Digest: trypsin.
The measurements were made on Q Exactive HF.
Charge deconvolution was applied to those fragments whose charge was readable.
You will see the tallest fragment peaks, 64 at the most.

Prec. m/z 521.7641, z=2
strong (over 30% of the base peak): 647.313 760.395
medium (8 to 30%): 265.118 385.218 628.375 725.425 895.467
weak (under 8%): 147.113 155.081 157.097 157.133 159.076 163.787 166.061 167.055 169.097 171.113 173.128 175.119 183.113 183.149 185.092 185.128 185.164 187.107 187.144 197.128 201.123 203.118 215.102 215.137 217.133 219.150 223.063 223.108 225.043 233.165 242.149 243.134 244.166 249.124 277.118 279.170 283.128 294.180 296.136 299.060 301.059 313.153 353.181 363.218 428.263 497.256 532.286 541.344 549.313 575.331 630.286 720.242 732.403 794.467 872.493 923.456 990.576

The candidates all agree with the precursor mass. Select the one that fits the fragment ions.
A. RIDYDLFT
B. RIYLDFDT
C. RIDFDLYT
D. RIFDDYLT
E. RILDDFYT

Choice C (RIDFDLYT).

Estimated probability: 99%
Assigned peaks:
m/z 265.12: y2-H2O
m/z 283.13: y2
m/z 385.22: b3
m/z 532.29: b4
m/z 630.29: b5-NH3
m/z 647.31: b5
m/z 732.40: a6
m/z 760.40: b6
m/z 895.47: a7
m/z 923.46: b7